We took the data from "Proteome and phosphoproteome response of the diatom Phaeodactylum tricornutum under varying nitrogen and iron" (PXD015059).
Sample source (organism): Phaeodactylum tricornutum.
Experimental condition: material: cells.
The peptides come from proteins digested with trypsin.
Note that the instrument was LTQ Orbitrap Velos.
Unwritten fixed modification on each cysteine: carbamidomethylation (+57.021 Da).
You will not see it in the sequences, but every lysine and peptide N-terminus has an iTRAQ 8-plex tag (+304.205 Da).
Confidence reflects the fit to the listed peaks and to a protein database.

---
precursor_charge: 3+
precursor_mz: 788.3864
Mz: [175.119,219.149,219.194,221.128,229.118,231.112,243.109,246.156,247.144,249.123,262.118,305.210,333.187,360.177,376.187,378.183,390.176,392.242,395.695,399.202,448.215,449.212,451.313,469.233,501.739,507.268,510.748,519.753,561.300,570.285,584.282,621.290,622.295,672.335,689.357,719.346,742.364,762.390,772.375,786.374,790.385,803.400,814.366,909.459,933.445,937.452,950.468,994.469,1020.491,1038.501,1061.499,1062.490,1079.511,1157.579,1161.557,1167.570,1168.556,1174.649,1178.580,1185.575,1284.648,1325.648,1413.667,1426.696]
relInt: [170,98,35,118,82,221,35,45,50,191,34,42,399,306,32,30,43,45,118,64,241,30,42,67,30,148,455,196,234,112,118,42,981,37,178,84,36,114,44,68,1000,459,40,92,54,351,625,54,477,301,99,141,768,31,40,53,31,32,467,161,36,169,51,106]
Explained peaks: y_1 = 175.119; y_2 = 246.156; y_3 = 333.187; y_4 = 448.215; y_5 = 561.300; y_6 = 689.357; y_7 = 803.400; y_8 = 950.468; y_9 = 1079.511; y_10 = 1178.580; y_11 = 1325.648; y_12 = 1426.696; b_1 = 392.242; b_2 = 507.268; b_3 = 622.295; b_4 = 719.346; b_5 = 790.385; b_6 = 937.452; b_7 = 1038.501; b_8 = 1185.575; b_9 = 1284.648; b_10 = 1413.667; y_6-NH3 = 672.335; y_7-NH3 = 786.374; y_8-NH3 = 933.445; y_9-H2O = 1061.499; y_9-NH3 = 1062.490; y_10-NH3 = 1161.557; b_5-H2O = 772.375; b_7-H2O = 1020.491; b_8-H2O = 1167.570; a_5 = 762.390; a_6 = 909.459; a_8 = 1157.579; internal-FV-CO = 219.149; internal-FT-CO = 221.128; internal-VE = 229.118; internal-FT-H2O = 231.112; internal-NQ = 243.109; internal-FV = 247.144; internal-FT = 249.123; internal-FN = 262.118; internal-FVE = 376.187; internal-FNQ = 390.176; intact tag = 305.210
Match: SDDPAFTFVEFNQLDSAR
Confidence: 99%
Lower-ranked matches: none in contention
Modified residues: only the fixed ones
Bonds covered: 17 of 17
Species: Phaeodactylum tricornutum